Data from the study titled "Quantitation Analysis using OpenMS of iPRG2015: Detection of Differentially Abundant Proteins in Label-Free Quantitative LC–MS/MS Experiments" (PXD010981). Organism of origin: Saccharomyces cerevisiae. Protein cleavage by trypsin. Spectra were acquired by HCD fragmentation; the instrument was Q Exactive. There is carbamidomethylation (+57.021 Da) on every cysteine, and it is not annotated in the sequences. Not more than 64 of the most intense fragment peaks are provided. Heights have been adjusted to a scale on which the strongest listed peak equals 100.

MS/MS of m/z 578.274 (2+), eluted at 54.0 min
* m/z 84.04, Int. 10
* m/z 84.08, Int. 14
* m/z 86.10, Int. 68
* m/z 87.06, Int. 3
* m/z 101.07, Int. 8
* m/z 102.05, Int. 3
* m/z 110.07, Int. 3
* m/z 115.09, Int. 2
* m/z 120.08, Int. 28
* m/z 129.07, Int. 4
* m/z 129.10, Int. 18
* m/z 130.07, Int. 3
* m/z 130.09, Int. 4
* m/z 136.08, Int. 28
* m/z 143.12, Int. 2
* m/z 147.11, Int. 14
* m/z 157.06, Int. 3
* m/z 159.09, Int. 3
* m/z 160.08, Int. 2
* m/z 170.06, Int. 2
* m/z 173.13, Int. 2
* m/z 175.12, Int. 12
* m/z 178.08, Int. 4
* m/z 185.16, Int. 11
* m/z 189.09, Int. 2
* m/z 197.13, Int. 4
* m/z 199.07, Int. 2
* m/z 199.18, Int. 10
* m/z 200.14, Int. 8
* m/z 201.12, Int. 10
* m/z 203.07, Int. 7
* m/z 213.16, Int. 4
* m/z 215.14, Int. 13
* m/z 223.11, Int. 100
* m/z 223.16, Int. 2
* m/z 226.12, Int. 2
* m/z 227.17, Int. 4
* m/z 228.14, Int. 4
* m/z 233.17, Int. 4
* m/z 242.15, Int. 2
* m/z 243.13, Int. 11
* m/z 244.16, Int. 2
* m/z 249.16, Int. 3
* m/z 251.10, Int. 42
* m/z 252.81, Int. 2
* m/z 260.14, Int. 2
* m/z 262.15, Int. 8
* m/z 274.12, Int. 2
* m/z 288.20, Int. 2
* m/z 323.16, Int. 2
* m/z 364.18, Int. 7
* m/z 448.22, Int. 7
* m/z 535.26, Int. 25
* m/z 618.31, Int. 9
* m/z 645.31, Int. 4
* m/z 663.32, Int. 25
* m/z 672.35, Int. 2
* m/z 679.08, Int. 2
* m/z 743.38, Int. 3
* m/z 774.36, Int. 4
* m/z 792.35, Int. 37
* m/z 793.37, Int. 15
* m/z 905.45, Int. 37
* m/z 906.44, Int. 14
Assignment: SYLEQSWSR, 99%
Mods: none | Calculated mass: 1154.5356 Da | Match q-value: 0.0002 | Protein: Importin subunit beta-3 (PSE1, P32337)
Fragment annotation: 84.04 [immonium E-H2O] | 86.10 [immonium L/I] | 101.07 [immonium Q] | 102.05 [immonium E] | 136.08 [immonium Y] | 159.09 [immonium W] | 175.12 [y(1)] | 215.14 [LE-CO internal] | 223.11 [a(2)] | 243.13 [LE internal] | 251.10 [b(2)] | 262.15 [y(2)] | 274.12 [SW internal] | 323.16 [y(5)-H2O(2+)] | 364.18 [b(3)] | 448.22 [y(3)] | 535.26 [y(4)] | 645.31 [y(5)-H2O] | 663.32 [y(5)] | 774.36 [y(6)-H2O] | 792.35 [y(6)] | 905.45 [y(7)]